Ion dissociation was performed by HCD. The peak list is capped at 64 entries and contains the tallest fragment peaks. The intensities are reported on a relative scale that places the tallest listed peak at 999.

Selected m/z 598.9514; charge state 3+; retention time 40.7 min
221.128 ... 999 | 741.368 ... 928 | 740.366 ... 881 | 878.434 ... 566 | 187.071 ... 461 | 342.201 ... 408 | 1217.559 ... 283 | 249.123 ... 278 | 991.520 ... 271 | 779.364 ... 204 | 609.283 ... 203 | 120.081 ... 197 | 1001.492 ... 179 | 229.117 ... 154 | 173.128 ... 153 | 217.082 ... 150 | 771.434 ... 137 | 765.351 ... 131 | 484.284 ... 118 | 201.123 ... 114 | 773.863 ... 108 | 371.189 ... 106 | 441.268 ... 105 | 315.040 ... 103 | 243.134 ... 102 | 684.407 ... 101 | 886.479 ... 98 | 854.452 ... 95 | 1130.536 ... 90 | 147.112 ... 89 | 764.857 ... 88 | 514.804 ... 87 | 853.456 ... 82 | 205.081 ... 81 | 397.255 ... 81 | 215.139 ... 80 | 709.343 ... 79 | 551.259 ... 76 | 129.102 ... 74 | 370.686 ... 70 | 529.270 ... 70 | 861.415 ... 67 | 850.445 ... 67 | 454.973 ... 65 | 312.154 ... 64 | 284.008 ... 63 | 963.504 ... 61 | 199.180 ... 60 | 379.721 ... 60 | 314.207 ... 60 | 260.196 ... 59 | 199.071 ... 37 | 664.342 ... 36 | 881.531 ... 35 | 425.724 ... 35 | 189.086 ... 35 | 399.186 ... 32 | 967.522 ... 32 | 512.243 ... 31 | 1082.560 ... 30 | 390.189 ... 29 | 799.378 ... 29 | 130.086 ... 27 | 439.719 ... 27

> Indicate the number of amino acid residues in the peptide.
Its length is 16 residues.

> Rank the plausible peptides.
TFESISEDDSSLSHLK - 99%

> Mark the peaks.
a2	221.128
y11	1217.559
b2	249.123
y11++	609.283
immonium F	120.081
y9	1001.492
y7	771.434
y14-NH3++	765.351
y4	484.284
y14++	773.863
y6	684.407
y10	1130.536
y1	147.112
y14-H2O++	764.857
y3	397.255
y13++	709.343
y1-H2O	129.102
y2	260.196
y1-NH3	130.086

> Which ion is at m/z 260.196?
The peak at m/z 260.196 belongs to y2, i.e. the last 2 residues (LK), charge 1+.

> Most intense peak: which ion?
m/z 221.128 is assigned as a2, that is, the first 2 residues (TF), charge 1+, minus CO.